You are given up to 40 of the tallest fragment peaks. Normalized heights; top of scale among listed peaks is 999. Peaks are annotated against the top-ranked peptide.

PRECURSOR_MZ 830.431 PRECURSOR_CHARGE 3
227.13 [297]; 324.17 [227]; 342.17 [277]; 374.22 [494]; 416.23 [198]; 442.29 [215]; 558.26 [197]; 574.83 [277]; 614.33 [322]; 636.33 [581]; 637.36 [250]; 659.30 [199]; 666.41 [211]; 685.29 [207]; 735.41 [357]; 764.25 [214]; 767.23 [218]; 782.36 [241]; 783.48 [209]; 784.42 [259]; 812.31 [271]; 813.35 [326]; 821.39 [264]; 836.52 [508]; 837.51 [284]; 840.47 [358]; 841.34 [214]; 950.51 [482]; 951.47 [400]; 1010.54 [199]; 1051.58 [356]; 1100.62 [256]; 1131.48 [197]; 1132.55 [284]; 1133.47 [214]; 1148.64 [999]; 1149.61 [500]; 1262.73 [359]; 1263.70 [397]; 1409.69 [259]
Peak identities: no assignments
Sequence: no peptide assigned
Precursor neutral mass: 2488.271 Da

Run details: The sample material stems from Homo sapiens. Proximity labeling with split TurboID in HEK293A cells co-transfected with NTD-RRP1B and CTD-PP1g, labeled with biotin for 4 h, to identify proteins near the RRP1B–PP1γ complex. Biotinylated proteins were affinity-purified and either digested on-bead or separated by SDS-PAGE. Sample conditions: strain: HEK293A; material: cells; genotype: co-transfected NTD-RRP1B and CTD-PP1g split TurboID; treatment: biotin labeling; time: 4 h biotin labeling; extract: streptavidin affinity purification, on-bead digestion. Cleavage enzyme: trypsin. Instrument and fragmentation method: LTQ Orbitrap, HCD. Expect fragment mass errors of up to 0.5 m/z.